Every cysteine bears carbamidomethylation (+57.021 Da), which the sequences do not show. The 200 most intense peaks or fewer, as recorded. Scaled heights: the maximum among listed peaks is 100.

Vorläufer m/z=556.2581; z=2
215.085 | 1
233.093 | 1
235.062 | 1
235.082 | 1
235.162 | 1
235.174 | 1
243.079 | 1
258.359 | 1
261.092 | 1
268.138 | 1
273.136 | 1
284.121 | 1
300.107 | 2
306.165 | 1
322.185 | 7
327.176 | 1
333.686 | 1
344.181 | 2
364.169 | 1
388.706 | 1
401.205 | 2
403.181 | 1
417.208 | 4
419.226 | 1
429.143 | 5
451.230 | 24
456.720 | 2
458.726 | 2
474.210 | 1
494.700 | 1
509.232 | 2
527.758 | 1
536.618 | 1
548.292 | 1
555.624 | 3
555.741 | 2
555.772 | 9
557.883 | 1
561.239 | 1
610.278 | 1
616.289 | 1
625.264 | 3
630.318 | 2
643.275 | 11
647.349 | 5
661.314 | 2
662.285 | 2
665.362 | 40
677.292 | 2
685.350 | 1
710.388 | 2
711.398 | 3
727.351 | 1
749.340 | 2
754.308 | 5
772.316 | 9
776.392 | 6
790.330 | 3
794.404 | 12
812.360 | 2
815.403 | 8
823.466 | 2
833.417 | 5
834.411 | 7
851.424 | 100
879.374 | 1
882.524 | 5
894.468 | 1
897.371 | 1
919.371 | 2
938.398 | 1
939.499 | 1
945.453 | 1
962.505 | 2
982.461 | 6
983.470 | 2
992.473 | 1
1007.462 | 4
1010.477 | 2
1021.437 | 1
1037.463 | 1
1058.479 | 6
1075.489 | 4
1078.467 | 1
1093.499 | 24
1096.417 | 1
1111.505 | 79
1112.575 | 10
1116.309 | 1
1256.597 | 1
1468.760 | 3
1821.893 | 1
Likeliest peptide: EMGEK(hib)EFR - fairly high
PTMs: hydroxyisobutyrylation on K5; Chemical formula: C47H74N12O17S; Bond coverage: 6 of 7; Protein match: Nesprin-2 (Syne2, Q6ZWQ0); Protein's organism: Mus musculus; Neutral mass: 1110.502 Da
Marked peaks: 233.093 (a2) | 243.079 (b2-H2O) | 261.092 (b2) | 322.185 (y2) | 344.181 (internal-EK(hib)) | 388.706 (y5-H2O 2+) | 401.205 (internal-GEK(hib)) | 417.208 (y6-H2O 2+) | 429.143 (b4-H2O) | 451.230 (y3) | 643.275 (b5-H2O) | 647.349 (y4-H2O) | 665.362 (y4) | 772.316 (b6-H2O) | 776.392 (y5-H2O) | 790.330 (b6) | 794.404 (y5) | 833.417 (y6-H2O) | 851.424 (y6) | 982.461 (y7) | 983.470 (y7 M+1) | 1111.505 (precursor)

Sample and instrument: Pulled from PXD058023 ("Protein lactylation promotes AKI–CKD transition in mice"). The sample analysed here came from Mus musculus. Experimental condition: material: kidney. Digest: trypsin. Mass spectrometer used: timsTOF Pro. These are deconvoluted peaks, so an ion of higher charge, the precursor included, can appear at its 1+ m/z.